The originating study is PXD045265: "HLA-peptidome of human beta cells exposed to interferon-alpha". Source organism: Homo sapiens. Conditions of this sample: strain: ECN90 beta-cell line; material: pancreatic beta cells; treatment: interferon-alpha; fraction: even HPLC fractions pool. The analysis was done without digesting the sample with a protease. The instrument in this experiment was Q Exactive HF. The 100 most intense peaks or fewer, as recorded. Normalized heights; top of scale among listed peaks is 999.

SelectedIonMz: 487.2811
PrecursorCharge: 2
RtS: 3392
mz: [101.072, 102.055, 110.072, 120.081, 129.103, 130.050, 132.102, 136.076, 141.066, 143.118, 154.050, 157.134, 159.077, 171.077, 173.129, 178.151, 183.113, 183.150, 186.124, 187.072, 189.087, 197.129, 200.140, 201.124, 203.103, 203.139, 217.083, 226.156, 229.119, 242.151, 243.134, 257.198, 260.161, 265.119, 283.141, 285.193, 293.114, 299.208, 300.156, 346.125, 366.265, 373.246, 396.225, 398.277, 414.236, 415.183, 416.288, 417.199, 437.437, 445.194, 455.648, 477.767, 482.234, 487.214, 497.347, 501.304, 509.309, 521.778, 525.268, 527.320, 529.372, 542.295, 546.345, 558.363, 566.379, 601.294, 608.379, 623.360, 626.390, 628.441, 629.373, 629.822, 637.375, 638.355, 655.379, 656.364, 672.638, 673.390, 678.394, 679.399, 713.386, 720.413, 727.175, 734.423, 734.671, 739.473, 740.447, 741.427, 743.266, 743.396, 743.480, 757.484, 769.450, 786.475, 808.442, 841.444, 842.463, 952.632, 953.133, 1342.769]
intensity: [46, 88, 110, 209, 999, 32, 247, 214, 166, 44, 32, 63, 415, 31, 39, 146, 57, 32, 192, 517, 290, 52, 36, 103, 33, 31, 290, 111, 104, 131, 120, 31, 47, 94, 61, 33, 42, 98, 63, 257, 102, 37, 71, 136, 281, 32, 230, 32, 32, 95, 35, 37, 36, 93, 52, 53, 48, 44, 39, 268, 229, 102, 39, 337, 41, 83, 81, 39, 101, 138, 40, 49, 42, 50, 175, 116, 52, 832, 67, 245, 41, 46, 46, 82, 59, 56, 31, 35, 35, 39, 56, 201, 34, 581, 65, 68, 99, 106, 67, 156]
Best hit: SEEVLGKVL
Chance of being right: 99%
Modifications: none; Chemical formula: C43H76N10O15; Mass error: -1.6 ppm; Bonds covered: 6 of 8; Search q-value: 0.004; Protein match: Disks large-associated protein 4 (DLGAP4, Q9Y2H0); Organism: Homo sapiens; Observed mass: 972.548 Da
Annotated peaks: y1 (132.102), y4 (416.288), y5 (529.372), y6 (628.441), y7 (757.484), b2 (217.083), b3 (346.125), b4 (445.194), b7 (743.396), b8 (842.463), y4-H2O (398.277), y7-H2O (739.473), a2 (189.087), a4 (417.199), imm. E (102.055)